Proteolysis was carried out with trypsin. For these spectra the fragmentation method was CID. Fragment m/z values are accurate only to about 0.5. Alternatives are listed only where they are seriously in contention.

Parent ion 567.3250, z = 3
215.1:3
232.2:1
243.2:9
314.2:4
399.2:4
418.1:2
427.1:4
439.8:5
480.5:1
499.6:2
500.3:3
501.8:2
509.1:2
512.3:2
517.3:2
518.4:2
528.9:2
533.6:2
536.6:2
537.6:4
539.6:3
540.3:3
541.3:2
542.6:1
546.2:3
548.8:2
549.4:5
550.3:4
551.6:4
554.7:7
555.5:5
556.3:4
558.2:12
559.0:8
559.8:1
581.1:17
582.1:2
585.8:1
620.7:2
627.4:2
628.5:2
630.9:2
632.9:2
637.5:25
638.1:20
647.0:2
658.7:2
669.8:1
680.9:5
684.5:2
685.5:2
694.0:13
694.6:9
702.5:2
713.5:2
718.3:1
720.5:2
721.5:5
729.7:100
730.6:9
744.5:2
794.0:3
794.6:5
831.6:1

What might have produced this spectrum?
LEAIISNKEGQVSLAK
Est. probability: 99%

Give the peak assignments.
215.1 → a2
243.2 → b2
540.3 → b5
581.1 → y11^2+
637.5 → y12^2+
694.0 → y13^2+
702.5 → y7
729.7 → y14^2+
794.0 → y15^2+

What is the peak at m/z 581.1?
That's y11^2+ at m/z 581.1, in other words the last 11 residues (SNKEGQVSLAK), charge 2+.

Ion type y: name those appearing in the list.
y7, y11, y12, y13, y14 and y15.